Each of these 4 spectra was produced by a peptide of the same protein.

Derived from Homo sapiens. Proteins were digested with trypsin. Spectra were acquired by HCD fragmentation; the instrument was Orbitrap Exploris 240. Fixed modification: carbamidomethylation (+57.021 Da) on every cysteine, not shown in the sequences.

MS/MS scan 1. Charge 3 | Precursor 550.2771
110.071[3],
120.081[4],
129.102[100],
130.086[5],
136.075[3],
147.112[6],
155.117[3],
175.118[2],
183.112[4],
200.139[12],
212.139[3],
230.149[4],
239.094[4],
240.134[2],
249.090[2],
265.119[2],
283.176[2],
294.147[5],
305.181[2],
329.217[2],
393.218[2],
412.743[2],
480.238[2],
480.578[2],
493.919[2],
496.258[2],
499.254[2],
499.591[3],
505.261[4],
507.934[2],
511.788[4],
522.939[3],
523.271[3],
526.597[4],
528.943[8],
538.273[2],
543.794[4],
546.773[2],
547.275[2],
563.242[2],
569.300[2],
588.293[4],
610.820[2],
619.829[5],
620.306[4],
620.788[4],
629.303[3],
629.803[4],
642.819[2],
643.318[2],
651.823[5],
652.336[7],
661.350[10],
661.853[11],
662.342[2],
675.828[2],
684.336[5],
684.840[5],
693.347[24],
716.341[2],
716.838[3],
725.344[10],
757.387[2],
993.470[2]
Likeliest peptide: AKM(ox)TDFDRFKVM(ox)K - high
Peak annotations:
m/z 120.081: F immonium
m/z 129.102: y(1)-H2O
m/z 130.086: y(1)-NH3
m/z 147.112: y(1)
m/z 183.112: b(2)-NH3
m/z 200.139: b(2)
m/z 230.149: y(2)-CH4SO
m/z 283.176: b(3)-CH4SO
m/z 294.147: y(2)
m/z 329.217: y(3)-CH4SO
m/z 393.218: y(3)
m/z 412.743: y(6)^2+
m/z 511.788: y(8)-CH4SO^2+
m/z 526.597: y(12)^3+
m/z 528.943: parent-CH4SO^3+
m/z 543.794: y(8)^2+
m/z 563.242: b(5)
m/z 619.829: y(10)-CH4SO^2+
m/z 642.819: y(10)-H2O^2+
m/z 643.318: y(10)-NH3^2+
m/z 651.823: y(10)^2+
m/z 693.347: y(11)-CH4SO^2+
m/z 716.341: y(11)-H2O^2+
m/z 716.838: y(11)-NH3^2+
m/z 725.344: y(11)^2+

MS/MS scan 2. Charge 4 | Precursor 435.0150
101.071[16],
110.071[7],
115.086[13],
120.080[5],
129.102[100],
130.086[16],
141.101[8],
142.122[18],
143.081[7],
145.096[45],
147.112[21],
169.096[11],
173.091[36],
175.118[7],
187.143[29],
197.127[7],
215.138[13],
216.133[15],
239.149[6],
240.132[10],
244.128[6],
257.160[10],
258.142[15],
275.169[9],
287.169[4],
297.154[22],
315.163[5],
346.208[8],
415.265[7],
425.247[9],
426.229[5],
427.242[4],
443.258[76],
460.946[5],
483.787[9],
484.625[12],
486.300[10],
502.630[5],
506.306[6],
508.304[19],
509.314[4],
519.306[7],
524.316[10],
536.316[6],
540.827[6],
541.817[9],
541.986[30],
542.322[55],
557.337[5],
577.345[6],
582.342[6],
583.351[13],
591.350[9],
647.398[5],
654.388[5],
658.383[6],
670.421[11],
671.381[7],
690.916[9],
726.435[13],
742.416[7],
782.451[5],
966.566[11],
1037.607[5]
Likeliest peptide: ITAASKKAPAQKVPAQK - high
Peak annotations:
m/z 101.071: Q immonium
m/z 115.086: int. AA-CO
m/z 129.102: y(1)-H2O
m/z 130.086: y(1)-NH3
m/z 141.101: int. AP-CO
m/z 143.081: int. AA
m/z 145.096: int. TA-CO
m/z 147.112: y(1)
m/z 169.096: int. AP
m/z 173.091: int. TA
m/z 187.143: a(2)
m/z 197.127: b(2)-H2O
m/z 215.138: b(2)
m/z 216.133: int. SK
m/z 240.132: int. APA
m/z 244.128: int. TAA
m/z 257.160: y(2)-H2O
m/z 258.142: y(2)-NH3
m/z 275.169: y(2)
m/z 287.169: int. ASK
m/z 297.154: int. PAQ
m/z 346.208: y(3)
m/z 415.265: int. ASKK
m/z 425.247: y(4)-H2O
m/z 426.229: b(5)-H2O
m/z 443.258: y(4)
m/z 460.946: y(13)^3+
m/z 483.787: y(9)^2+
m/z 484.625: y(14)^3+
m/z 508.304: y(15)^3+
m/z 519.306: y(10)^2+
m/z 524.316: int. PAQKV
m/z 541.986: y(16)^3+
m/z 542.322: y(5)
m/z 583.351: y(11)^2+
m/z 647.398: y(12)^2+
m/z 670.421: y(6)
m/z 690.916: y(13)^2+
m/z 726.435: y(14)^2+
m/z 966.566: y(9)
m/z 1037.607: y(10)

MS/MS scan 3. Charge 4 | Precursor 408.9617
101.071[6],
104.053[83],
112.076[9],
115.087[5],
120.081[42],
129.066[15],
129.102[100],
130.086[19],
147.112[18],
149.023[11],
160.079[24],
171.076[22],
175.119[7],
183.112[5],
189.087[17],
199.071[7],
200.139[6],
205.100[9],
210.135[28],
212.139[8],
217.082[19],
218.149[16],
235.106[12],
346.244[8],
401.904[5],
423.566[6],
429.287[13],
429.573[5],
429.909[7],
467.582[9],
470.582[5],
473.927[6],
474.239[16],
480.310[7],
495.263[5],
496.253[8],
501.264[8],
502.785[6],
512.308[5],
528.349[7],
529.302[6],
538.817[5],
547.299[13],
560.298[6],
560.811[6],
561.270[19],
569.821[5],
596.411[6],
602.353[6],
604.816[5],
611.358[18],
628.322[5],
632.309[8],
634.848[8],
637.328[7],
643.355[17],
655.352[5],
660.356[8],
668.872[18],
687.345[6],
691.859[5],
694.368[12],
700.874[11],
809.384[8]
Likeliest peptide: MTDFDRFKVM(ox)KAK - high
Peak annotations:
m/z 104.053: M immonium
m/z 120.081: F immonium
m/z 129.102: y(1)-H2O
m/z 130.086: y(1)-NH3
m/z 147.112: y(1)
m/z 200.139: y(2)-H2O
m/z 205.100: a(2)
m/z 218.149: y(2)
m/z 346.244: y(3)
m/z 467.582: y(11)^3+
m/z 480.310: y(8)-CH4SO^2+
m/z 501.264: y(12)^3+
m/z 512.308: y(8)^2+
m/z 528.349: y(5)-CH4SO
m/z 547.299: int. DRFK
m/z 560.811: y(9)-H2O^2+
m/z 569.821: y(9)^2+
m/z 611.358: y(10)-CH4SO^2+
m/z 634.848: y(10)-NH3^2+
m/z 643.355: y(10)^2+
m/z 668.872: y(11)-CH4SO^2+
m/z 691.859: y(11)-H2O^2+
m/z 700.874: y(11)^2+

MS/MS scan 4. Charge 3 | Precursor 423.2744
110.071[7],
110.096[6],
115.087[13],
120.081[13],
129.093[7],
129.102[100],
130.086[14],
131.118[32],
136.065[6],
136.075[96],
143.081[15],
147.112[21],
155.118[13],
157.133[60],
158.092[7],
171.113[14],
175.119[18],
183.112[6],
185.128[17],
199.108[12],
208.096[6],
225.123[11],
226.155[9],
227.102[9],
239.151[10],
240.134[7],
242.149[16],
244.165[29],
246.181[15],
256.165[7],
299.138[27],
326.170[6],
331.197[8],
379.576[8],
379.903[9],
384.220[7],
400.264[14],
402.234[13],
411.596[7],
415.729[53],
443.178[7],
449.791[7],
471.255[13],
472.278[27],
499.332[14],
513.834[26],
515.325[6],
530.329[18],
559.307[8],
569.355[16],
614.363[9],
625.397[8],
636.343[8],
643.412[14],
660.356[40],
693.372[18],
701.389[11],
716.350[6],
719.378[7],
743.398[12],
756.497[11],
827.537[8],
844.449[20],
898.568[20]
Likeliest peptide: LQKAALLKASPK - high
Peak annotations:
m/z 129.102: y(1)-H2O
m/z 130.086: y(1)-NH3
m/z 147.112: y(1)
m/z 225.123: b(2)-NH3
m/z 226.155: y(2)-H2O
m/z 242.149: b(2)
m/z 244.165: y(2)
m/z 256.165: int. AAL
m/z 331.197: y(3)
m/z 384.220: y(4)-H2O
m/z 402.234: y(4)
m/z 449.791: y(9)^2+
m/z 513.834: y(10)^2+
m/z 530.329: y(5)
m/z 569.355: y(11)-NH3^2+
m/z 625.397: b(6)
m/z 643.412: y(6)
m/z 756.497: y(7)
m/z 827.537: y(8)
m/z 898.568: y(9)

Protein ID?
Large ribosomal subunit protein eL14 (RPL14, P50914).

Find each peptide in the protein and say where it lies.
AKMTDFDRFKVMK (102-114), MTDFDRFKVMKAK (104-116), LQKAALLKASPK (130-141), ITAASKKAPAQKVPAQK (166-182).

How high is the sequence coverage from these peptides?
Covered: 44 of 215 residues = 20%.